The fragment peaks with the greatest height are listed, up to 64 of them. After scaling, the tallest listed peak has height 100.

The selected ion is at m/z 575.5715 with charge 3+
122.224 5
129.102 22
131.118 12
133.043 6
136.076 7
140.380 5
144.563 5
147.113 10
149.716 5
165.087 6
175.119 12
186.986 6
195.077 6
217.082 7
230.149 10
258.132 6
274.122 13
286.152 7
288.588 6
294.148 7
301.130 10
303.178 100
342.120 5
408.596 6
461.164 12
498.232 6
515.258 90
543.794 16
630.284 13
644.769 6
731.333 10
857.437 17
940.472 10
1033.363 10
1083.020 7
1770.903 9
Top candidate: IC(cam)YHM(ox)GSETDPDQR
Posterior probability: 0.99
Formula: C69H105N21O27S2 | Mass error: -0.2 ppm | Share of listed intensity explained: 62% | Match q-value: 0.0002 | Protein: Peroxisomal sarcosine oxidase (pipox, A0A8C4E2U3) | Species: Dicentrarchus labrax | Neutral mass: 1723.693 Da | Residues the ladder does not order: I1-C2, H4-E8, P11-D12
Explained peaks:
175.119  y1
303.178  y2
515.258  y4
258.132  y4++
630.284  y5
731.333  y6
644.769  y11++
274.122  b2
286.152  y2-NH3
498.232  y4-NH3
217.082  internal SE
301.130  internal YH
461.164  internal C(cam)YH
133.043  Imm-C(cam)
136.076  Imm-Y

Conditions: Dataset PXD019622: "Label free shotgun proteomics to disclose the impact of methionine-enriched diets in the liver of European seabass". Source species: Dicentrarchus labrax. The sample: material: liver; time: 85 days of feeding. Digest: trypsin. The measurements were made on Q Exactive.